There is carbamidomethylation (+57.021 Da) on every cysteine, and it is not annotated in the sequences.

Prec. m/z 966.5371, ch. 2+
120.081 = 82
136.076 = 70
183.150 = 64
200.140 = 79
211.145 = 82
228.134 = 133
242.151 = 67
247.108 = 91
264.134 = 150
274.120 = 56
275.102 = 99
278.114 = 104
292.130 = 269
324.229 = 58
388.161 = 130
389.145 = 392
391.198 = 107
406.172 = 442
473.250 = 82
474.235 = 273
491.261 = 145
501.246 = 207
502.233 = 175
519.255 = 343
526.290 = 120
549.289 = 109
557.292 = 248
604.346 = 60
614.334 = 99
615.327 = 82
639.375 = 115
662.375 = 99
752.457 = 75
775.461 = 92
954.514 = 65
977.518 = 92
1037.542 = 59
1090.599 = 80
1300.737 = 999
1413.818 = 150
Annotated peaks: y5 at 549.289; y6 +L at 662.375; y7 +L at 775.461; y9 +SD at 977.518; y10 +L at 1090.599; y12 +PI at 1300.737; y13 +I at 1413.818; b2 +QY at 292.130; b3 +N at 406.172; b4 +I at 519.255; b2-H2O at 274.120; b2-NH3 at 275.102; b3-H2O at 388.161; b3-NH3 at 389.145; b4-H2O at 501.246; b4-NH3 at 502.233; b5-H2O at 614.334; a2 at 264.134; a4 at 491.261; IP-CO internal at 183.150; NI-CO internal at 200.140; IP internal at 211.145; NI internal at 228.134; YN internal at 278.114; IIP internal at 324.229; YNI internal at 391.198; PILSD internal at 526.290; PILSDL internal at 639.375; Y immonium at 136.076
Call: QYNIIPILSDLLSDTVK - 0.99
Theoretical neutral mass: 1931.0615 Da
Source protein: ATPase V1 complex subunit H C-terminal domain-containing protein (DPMN_183171, A0A9D4I3D5)
Order not shown by the fragments: Q1-Y2, P6-I7, S9-D10, S13-K17

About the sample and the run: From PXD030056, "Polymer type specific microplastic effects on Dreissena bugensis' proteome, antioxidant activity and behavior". The biological material was derived from Dreissena rostriformis bugensis. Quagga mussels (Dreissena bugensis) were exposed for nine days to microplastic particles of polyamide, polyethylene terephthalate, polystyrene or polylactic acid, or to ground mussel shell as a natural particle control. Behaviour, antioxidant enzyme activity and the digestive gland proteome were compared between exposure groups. Enzymatic digestion was performed using trypsin. Spectra from Q Exactive HF-X.